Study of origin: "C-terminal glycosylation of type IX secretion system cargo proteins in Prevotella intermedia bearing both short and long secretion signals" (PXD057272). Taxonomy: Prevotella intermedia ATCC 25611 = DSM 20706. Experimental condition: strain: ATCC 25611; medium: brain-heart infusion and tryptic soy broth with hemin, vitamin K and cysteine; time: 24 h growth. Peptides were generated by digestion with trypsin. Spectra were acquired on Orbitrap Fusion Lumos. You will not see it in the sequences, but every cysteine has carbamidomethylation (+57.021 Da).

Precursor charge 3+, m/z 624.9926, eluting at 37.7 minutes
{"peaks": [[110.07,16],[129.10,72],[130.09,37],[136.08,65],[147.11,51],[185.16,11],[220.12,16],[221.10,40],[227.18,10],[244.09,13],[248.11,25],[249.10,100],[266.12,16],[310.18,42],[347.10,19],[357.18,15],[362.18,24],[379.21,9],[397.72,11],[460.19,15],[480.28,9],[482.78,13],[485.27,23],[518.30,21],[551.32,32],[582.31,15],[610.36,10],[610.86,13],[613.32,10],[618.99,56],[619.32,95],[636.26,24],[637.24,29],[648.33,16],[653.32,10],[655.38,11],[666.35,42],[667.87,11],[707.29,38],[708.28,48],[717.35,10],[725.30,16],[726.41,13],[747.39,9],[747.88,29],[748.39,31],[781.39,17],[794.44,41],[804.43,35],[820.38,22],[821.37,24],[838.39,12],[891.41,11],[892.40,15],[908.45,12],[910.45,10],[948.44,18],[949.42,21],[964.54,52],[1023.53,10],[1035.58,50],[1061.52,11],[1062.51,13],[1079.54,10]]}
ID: QHLCDALAGLKDAGLYK (0.99)
Chemical formula: C82H133N23O25S
Monoisotopic mass: 1871.9564 Da
Mass error: -0.2 ppm
Source protein: 2-amino-3-ketobutyrate coenzyme A ligase (kbl, A0A2G9II59)
Protein's organism: Prevotella intermedia
Observed mass: 1871.956 Da
Fragment ions: H immonium = 110.07, y1-H2O = 129.10, y1-NH3 = 130.09, Y immonium = 136.08, y1 = 147.11, int DAG = 244.09, b2-H2O = 248.11, b2-NH3 = 249.10, b2 = 266.12, y2 = 310.18, int CDA = 347.10, int DAGL = 357.18, b3-NH3 = 362.18, b3 = 379.21, y7++ = 397.72, int LCDA = 460.19, y4 = 480.28, y9++ = 482.78, y10++ = 518.30, y5 = 551.32, y16+++ = 582.31, y12++ = 610.36, y12++ iso1 = 610.86, p-H2O+++ = 618.99, p-NH3+++ = 619.32, b5-H2O = 636.26, b5-NH3 = 637.24, y6-H2O = 648.33, b12-NH3++ = 653.32, y6 = 666.35, y13++ = 667.87, b6-H2O = 707.29, b6-NH3 = 708.28, b14-NH3++ = 717.35, b6 = 725.30, y14++ = 747.88, y14++ iso1 = 748.39, y7 = 794.44, y15++ = 804.43, b7-H2O = 820.38, b7-NH3 = 821.37, b7 = 838.39, b8-H2O = 891.41, b8-NH3 = 892.40, b9-H2O = 948.44, b9-NH3 = 949.42, y9 = 964.54, y10 = 1035.58, b10-H2O = 1061.52, b10 = 1079.54